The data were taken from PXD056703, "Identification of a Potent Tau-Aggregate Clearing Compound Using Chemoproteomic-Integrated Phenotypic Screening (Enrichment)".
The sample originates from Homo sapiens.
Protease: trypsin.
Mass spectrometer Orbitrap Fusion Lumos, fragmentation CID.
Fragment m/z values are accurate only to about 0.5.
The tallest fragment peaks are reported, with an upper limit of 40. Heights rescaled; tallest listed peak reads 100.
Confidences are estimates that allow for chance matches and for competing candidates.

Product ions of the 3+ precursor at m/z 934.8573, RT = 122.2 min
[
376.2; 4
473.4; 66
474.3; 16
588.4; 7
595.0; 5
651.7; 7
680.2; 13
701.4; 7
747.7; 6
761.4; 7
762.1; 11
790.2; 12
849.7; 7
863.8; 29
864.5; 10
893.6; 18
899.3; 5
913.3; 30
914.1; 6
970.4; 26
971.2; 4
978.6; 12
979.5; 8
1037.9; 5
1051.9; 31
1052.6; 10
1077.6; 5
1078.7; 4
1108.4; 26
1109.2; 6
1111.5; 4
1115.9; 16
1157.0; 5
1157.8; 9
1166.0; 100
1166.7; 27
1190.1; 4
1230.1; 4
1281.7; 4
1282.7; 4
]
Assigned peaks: y1 376.2, y2 473.4, y3 588.4, y4 701.4, y5 864.5, y6 978.6, y7 1077.6, y9 1281.7, b7++ 595.0, b9++ 680.2, b10++ 761.4, b11++ 790.2, b12++ 863.8, b13++ 913.3, b14++ 970.4, b15++ 1051.9, b16++ 1108.4, b17++ 1166.0, y2 13C 474.3, y6 13C 979.5, y7 13C 1078.7
Proposed peptide: [TMT6plex]-DK[TMT6plex]ITGQSLGYGFVNYIDPK[TMT6plex] (almost certain)
Modified residues: a TMT 6/10/11-plex tag on the N-terminus, a TMT 6/10/11-plex tag on K2 and a TMT 6/10/11-plex tag on K19
Chemical formula: C121[13C]12H207N26[15N]3O36
Monoisotopic mass: 2801.5572 Da
Cleavages seen: 11 of 18
Order not shown by the fragments: D1-S7, L8-G9